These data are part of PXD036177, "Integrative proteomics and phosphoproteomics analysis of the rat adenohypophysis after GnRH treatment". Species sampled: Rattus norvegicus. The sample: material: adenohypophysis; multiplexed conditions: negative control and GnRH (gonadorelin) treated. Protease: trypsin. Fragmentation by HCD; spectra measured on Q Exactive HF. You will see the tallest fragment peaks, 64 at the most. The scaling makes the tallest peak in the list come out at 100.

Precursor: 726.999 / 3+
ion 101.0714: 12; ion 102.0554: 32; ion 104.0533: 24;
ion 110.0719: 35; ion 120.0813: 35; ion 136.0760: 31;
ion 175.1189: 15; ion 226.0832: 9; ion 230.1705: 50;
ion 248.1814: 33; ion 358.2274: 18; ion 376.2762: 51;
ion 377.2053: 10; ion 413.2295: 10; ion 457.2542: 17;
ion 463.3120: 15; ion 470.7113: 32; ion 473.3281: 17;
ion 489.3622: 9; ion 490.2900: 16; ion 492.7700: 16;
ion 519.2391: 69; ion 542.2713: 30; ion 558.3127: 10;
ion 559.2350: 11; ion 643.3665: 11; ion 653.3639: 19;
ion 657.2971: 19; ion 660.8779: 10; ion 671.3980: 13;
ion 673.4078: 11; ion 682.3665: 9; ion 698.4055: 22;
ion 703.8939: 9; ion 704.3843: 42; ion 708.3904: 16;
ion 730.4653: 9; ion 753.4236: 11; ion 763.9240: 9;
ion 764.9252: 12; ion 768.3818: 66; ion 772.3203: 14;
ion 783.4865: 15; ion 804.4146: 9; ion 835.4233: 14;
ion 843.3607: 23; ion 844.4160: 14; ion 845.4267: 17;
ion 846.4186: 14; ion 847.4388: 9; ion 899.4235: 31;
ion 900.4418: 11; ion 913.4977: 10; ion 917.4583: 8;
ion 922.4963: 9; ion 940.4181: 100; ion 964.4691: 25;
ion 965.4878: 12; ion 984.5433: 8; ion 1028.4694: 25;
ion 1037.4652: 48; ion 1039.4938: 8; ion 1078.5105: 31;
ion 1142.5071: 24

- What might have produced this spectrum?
  [TMT6plex]-M[Oxidation]LYDMENPPADDYFGR
Confidence: 99%
Alternative assignments: none found

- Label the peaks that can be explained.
  y1 175.1189, y4 542.2713, y5 657.2971, y6 772.3203, y7 843.3607, y8 940.4181, y8++ 470.7113, y9 1037.4652, y9++ 519.2391, b1 377.2053, b2 490.2900, b4 768.3818, b5 899.4235, b6 1028.4694, b7 1142.5071, b4-CH4SO 704.3843, b5-CH4SO 835.4233, b6-CH4SO 964.4691, b7-CH4SO 1078.5105, imm. E 102.0554, imm. M 104.0533, imm. F 120.0813, imm. Y 136.0760, tag ion 230.1705

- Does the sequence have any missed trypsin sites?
  There are none.

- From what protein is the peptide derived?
  Lipoma-preferred partner homolog (Lpp, Q5XI07), residues 420 to 435.

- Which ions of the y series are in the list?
  y1, y4, y5, y6, y7, y8 and y9.

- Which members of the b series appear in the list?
  b1, b2, b4, b5, b6 and b7.